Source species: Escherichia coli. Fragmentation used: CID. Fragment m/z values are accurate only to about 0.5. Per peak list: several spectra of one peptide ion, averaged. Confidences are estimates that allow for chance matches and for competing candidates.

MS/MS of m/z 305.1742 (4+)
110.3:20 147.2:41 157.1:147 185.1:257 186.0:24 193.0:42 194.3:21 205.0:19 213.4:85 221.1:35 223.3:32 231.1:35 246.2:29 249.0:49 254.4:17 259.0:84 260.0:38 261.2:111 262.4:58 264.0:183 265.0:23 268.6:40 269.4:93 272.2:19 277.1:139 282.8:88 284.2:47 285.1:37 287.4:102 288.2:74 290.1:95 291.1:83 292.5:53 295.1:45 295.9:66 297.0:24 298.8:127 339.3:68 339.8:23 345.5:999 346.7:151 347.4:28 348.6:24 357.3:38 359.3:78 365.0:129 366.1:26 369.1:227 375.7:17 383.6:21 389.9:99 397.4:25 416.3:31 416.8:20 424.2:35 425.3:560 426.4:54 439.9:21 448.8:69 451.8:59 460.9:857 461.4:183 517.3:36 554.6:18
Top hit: LALAASHELHR
Posterior probability: 0.98
Chemical formula: C53H88N18O15; Calculated monoisotopic mass: 1216.6677 Da; Matched intensity: 54%; Backbone bonds with an ion: 5 of 10; Protein: 3-oxoadipyl-CoA/3-oxo-5,6-dehydrosuberyl-CoA thiolase (paaJ, P0C7L2); Residues: 366-376; Organism: Escherichia coli
Fragment matches:
110.3 20 ?
147.2 41 ?
157.1 147 a2 or y1-H2O
185.1 257 b2
186.0 24 ?
193.0 42 ?
194.3 21 ?
205.0 19 ?
213.4 85 y3++
221.1 35 ?
223.3 32 ?
231.1 35 ?
246.2 29 ?
249.0 49 ?
254.4 17 ?
259.0 84 ?
260.0 38 ?
261.2 111 ?
262.4 58 ?
264.0 183 b6++
265.0 23 ?
268.6 40 ?
269.4 93 ?
272.2 19 ?
277.1 139 ?
282.8 88 ?
284.2 47 ?
285.1 37 ?
287.4 102 ?
288.2 74 ?
290.1 95 ?
291.1 83 ?
292.5 53 ?
295.1 45 ?
295.9 66 ?
297.0 24 ?
298.8 127 ?
339.3 68 ?
339.8 23 ?
345.5 999 y9+++
346.7 151 ?
347.4 28 ?
348.6 24 ?
357.3 38 ?
359.3 78 ?
365.0 129 ?
366.1 26 ?
369.1 227 b4 or y10+++
375.7 17 ?
383.6 21 ?
389.9 99 y6++
397.4 25 ?
416.3 31 ?
416.8 20 ?
424.2 35 ?
425.3 560 y3 or y7++
426.4 54 ?
439.9 21 ?
448.8 69 ?
451.8 59 ?
460.9 857 y8++
461.4 183 ?
517.3 36 ?
554.6 18 ?